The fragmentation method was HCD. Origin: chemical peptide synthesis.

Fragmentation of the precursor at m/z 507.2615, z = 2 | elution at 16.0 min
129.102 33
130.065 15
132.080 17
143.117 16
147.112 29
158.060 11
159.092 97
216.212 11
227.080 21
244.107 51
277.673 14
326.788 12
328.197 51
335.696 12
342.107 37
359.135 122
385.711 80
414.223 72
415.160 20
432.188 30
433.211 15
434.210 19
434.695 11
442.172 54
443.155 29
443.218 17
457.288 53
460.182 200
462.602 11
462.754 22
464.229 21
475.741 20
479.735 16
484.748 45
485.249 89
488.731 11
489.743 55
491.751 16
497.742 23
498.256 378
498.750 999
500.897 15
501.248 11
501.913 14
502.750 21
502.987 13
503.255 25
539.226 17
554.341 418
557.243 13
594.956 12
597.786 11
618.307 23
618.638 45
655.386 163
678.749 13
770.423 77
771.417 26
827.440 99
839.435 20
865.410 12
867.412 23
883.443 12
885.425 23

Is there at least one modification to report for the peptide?
No, none to report.

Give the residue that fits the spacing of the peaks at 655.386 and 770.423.
Here the gap is 115.037, a match for aspartate (D) with its residue mass of 115.027.

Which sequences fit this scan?
  WGDTPPGRK	almost certain, 99%

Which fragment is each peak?
ion	m/z
y1-18	129.102
y1	147.112
W immonium	159.092
b2	244.107
y5^2	277.673
y6^2	328.197
b3	359.135
y7^2	385.711
y8^2	414.223
a4	432.188
b8^2	434.210
b4-18	442.172
y4	457.288
b4	460.182
prec-18^2	498.256
prec-17^2	498.750
b5-18	539.226
y5	554.341
b5	557.243
y6	655.386
y7	770.423
y8	827.440
b8	867.412